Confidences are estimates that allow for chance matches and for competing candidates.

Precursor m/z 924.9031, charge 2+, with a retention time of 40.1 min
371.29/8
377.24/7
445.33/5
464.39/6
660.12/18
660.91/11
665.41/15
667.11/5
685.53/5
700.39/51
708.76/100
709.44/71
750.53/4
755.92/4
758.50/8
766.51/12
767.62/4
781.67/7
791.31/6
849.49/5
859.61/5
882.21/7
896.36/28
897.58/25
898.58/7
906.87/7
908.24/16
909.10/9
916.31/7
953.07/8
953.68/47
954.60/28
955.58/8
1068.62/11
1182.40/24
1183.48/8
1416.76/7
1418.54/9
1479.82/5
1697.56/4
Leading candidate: MWDPHNDPNAQGDAFK[+6.0201] (confidence 0.99)
Mods: a heavy SILAC label on K16; Precursor mass error: -4.1 ppm; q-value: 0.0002; From protein: U1 small nuclear ribonucleoprotein 70 kDa (Snrnp70, Q62376); Residues: 88-103; Neutral mass: 1847.792 Da; Residues whose order the peaks leave open: W2-D3, P8-D13, A14-K16
Annotation:
371.29	y3
660.12	y12(2+)
667.11	b5
708.76	y13(2+)
766.51	y14(2+) or b14-18(2+)
859.61	y15(2+)
896.36	b7
953.68	y9
954.60	y9 13C
1068.62	y10
1182.40	y11
1183.48	y11 13C
1416.76	y13

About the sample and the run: In terms of species, the sample is from Mus musculus. Recorded for this sample: strain: TtT/GF; material: cultured cells; silac mix: vehicle (light) and TGFβ (heavy); fraction: fraction 3. Digest: trypsin. MS/MS acquired on LTQ Orbitrap. Fragments were measured at unit resolution, so match them within 0.5 m/z.